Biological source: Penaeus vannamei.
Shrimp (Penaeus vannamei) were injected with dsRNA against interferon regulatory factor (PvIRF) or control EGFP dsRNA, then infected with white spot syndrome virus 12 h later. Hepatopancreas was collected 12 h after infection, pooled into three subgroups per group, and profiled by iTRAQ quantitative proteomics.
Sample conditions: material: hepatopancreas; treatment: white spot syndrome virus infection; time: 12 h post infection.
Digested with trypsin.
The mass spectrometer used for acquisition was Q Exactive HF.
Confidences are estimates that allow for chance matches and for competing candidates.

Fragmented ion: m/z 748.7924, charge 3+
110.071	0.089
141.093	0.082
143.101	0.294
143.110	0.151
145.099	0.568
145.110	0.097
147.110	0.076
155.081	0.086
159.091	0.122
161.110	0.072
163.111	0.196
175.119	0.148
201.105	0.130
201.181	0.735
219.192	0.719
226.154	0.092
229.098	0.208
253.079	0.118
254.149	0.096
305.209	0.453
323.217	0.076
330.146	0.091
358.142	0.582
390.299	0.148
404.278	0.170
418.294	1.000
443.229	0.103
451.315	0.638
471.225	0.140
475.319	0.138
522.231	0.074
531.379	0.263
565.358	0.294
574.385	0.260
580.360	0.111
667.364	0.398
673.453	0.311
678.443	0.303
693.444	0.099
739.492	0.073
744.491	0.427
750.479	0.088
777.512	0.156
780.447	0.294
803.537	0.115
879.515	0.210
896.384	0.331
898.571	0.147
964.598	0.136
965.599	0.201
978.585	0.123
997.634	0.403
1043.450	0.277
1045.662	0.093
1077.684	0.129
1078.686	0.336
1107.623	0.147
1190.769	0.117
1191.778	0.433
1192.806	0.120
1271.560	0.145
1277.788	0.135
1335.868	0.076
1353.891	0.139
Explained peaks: 451.315 (y1 +K(+304.21)), 565.358 (y2 +N), 678.443 (y3 +L), 777.512 (y4 +V), 404.278 (b1 +(+304.21)-V), 475.319 (b2 +A), 574.385 (b3 +V), 673.453 (b4 +V), 744.491 (b5 +A), 898.571 (b7 +PG), 997.634 (b8 +V), 254.149 (internal-PGV), 358.142 (internal-PME), 471.225 (internal-PMEI), 305.209 (tag ion)
Suggested sequence: (+304.21)-VAVVAPGVPMEIVLNK(+304.21), secure
Mods: an iTRAQ 8-plex tag on the N-terminus and an iTRAQ 8-plex tag on K16 | Bonds covered: 11 of 15 | Measured neutral mass: 2243.355 Da | Stretches of unproven order: P6-G7, P9-I12